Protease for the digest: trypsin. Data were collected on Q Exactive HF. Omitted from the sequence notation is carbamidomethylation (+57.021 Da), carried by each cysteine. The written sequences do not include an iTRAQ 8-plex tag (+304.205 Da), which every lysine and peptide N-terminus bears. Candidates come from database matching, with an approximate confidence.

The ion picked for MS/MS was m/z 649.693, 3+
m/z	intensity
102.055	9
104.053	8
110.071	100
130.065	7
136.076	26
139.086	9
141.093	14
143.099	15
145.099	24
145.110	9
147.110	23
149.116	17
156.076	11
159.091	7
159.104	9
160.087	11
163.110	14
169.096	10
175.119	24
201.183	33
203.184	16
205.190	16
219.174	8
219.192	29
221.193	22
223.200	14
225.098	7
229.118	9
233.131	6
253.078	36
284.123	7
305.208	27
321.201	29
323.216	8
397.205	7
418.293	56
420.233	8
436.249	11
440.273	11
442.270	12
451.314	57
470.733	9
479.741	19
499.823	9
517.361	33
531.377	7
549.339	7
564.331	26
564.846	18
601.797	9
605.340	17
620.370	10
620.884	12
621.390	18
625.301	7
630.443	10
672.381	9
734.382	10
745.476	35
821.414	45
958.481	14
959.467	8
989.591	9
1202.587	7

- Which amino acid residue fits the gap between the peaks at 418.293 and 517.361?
  The gap is 99.068, which matches valine (V), residue mass 99.068.

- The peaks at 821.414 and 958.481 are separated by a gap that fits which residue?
  They sit 137.067 apart, and that matches histidine (H) (residue mass 137.059).

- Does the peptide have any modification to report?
  No.

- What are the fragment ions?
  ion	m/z
immonium E	102.055
immonium H	110.071
immonium Y	136.076
y1	175.119
b1	418.293
y4	442.270
y8-H2O²⁺	470.733
y8²⁺	479.741
b2	517.361
y10²⁺	601.797
y5	605.340
b3	630.443
y6	734.382
b4	745.476
y7	821.414
y8	958.481
b6	989.591
y10	1202.587

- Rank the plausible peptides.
  LVIDPFHSEYPGLR
P(correct): 99%
Runners-up: none

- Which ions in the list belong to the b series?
  b1, b2, b3, b4 and b6.

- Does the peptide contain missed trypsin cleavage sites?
  It has none.

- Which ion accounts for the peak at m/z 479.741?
  The ion y8²⁺ gives the peak at m/z 479.741; it corresponds to the last 8 residues (HSEYPGLR), charge 2+.